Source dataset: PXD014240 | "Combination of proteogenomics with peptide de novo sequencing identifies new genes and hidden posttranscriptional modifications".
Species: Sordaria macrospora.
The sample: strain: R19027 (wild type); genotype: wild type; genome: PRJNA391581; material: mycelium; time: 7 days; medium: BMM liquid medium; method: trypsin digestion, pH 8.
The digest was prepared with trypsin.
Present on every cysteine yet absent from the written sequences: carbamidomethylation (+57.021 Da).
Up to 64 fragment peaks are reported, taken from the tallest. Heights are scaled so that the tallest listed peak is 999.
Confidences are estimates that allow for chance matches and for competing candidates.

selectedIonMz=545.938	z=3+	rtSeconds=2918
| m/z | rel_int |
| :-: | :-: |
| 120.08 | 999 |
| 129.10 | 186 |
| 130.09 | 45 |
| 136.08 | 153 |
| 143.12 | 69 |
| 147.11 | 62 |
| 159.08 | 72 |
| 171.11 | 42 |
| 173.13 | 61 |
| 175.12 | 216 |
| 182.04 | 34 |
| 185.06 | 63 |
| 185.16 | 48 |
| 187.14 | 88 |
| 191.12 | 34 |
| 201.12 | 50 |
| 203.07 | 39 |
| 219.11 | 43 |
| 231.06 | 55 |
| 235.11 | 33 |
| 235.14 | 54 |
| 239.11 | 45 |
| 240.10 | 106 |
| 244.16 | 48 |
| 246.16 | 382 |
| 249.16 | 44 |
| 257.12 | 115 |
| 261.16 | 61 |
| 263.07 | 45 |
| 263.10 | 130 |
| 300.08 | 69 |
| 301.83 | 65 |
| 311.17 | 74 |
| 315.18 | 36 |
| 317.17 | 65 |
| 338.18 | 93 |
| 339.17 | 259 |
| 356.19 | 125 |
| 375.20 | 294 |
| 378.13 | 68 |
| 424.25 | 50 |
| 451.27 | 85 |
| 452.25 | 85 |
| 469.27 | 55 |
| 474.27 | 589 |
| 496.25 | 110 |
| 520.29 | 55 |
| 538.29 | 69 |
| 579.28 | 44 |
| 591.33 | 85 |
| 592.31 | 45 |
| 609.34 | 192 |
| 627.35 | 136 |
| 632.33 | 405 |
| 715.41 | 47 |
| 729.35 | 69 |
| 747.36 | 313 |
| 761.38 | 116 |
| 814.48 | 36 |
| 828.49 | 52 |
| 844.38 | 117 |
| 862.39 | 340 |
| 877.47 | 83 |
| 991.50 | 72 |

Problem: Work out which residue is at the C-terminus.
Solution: R (arginine).

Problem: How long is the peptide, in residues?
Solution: The peptide has 15 residues.

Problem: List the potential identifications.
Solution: QQVISAFDDSAVEAR
Confidence: near certain, 99%
Other contenders: nothing close

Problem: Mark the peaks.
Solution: 120.08 = F immonium | 143.12 = internal AV-28 | 159.08 = internal SA | 171.11 = internal AV | 173.13 = internal IS-28 | 175.12 = y(1) | 185.06 = internal DS-18 | 191.12 = internal AF-28 | 201.12 = internal IS | 203.07 = internal DS | 219.11 = internal AF | 231.06 = internal DD | 235.11 = internal FD-28 | 239.11 = b(2)-18 | 240.10 = b(2)-17 | 246.16 = y(2) | 257.12 = b(2) | 263.10 = internal FD | 338.18 = b(3)-18 | 339.17 = b(3)-17 | 356.19 = b(3) | 375.20 = y(3) | 378.13 = internal FDD | 451.27 = b(4)-18 | 452.25 = b(4)-17 | 469.27 = b(4) | 474.27 = y(4) | 538.29 = b(5)-18 | 609.34 = b(6)-18 | 627.35 = b(6) | 632.33 = y(6) | 729.35 = y(7)-18 | 747.36 = y(7) | 844.38 = y(8)-18 | 862.39 = y(8)